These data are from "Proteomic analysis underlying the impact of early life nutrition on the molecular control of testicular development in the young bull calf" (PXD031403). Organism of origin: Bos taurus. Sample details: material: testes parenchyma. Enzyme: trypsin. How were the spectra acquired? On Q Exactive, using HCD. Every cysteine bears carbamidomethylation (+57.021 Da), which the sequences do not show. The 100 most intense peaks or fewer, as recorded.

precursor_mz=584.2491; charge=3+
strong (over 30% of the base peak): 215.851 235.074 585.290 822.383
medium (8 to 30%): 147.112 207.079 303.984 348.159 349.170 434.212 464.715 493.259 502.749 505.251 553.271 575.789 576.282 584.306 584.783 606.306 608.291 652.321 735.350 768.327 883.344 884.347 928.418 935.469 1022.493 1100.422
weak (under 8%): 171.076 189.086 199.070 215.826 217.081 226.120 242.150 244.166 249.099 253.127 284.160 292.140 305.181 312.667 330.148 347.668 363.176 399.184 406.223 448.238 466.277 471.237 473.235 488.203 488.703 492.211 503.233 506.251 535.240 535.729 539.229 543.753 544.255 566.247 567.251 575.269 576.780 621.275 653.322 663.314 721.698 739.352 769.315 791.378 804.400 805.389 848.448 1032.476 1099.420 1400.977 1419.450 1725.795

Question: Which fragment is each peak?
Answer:
  147.112 y1 +K
  305.181 y3 +SA
  406.223 y4 +T
  493.259 y5 +S
  608.291 y6 +D
  768.327 y7 +C
  883.344 y8 +D
  1099.420 y10 +SE
  292.140 b3 +PGH
  363.176 b4 +A
  434.212 b5 +A
  505.251 b6 +A
  253.127 b6++
  652.321 b7 +F
  739.352 b8 +S
  492.211 b10++ +ED
  506.251 b6 13C
  653.322 b7 13C
  884.347 y8 13C
  1100.422 y10 13C

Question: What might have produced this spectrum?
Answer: {"PGHAAAFSEDCDSTSAK": "99%"}

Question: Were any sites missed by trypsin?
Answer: No missed cleavages.

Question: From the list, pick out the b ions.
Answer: b3, b4, b5, b6, b7, b8 and b10.